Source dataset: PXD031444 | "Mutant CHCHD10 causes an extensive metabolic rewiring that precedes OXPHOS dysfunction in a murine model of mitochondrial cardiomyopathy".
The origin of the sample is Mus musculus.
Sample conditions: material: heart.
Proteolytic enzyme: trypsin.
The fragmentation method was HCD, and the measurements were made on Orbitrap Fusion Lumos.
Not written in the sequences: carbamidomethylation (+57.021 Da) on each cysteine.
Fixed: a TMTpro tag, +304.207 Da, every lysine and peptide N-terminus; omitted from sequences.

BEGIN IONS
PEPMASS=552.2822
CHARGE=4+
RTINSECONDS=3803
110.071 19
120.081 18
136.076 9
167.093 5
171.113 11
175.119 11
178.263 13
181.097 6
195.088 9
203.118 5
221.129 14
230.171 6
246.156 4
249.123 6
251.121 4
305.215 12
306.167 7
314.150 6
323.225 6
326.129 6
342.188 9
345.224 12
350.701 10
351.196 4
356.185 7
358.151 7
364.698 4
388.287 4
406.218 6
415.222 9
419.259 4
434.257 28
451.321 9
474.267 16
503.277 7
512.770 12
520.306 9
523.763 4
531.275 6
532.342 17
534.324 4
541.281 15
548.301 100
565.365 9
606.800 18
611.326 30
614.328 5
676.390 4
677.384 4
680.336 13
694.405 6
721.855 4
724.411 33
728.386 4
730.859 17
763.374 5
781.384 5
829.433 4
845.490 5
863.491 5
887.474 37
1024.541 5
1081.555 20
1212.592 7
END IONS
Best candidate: ENPTTFMGHYLHEVAR
Certainty: near certain
Mods: only the fixed ones
Chemical formula: C92[13C]7H149N25[15N]2O28S
Calculated mass: 2205.0962 Da
Bond coverage: 15 of 15
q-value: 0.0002
Protein: Albumin (Alb, P07724)
Measured neutral mass: 2205.100 Da
Order taken from the database: none
Explained peaks: 110.071 = immonium H | 120.081 = immonium F | 136.076 = immonium Y | 167.093 = internal-GH-CO | 171.113 = internal-VA | 175.119 = y_1 | 195.088 = internal-GH | 221.129 = internal-TF-CO | 246.156 = y_2 | 249.123 = internal-TF | 305.215 = whole tag | 306.167 = y_5²⁺ | 326.129 = internal-MGH | 345.224 = y_3 | 358.151 = internal-GHY | 434.257 = b_1 | 474.267 = y_4 | 512.770 = y_8²⁺ | 520.306 = a_2 | 531.275 = b_2-NH3 | 541.281 = y_9²⁺ | 548.301 = b_2 | 606.800 = y_10²⁺ | 611.326 = y_5 | 680.336 = y_11²⁺ | 721.855 = y_12-H2O²⁺ | 724.411 = y_6 | 728.386 = b_4-H2O | 730.859 = y_12²⁺ | 781.384 = y_13²⁺ | 829.433 = b_5-H2O | 887.474 = y_7 | 1024.541 = y_8 | 1081.555 = y_9 | 1212.592 = y_10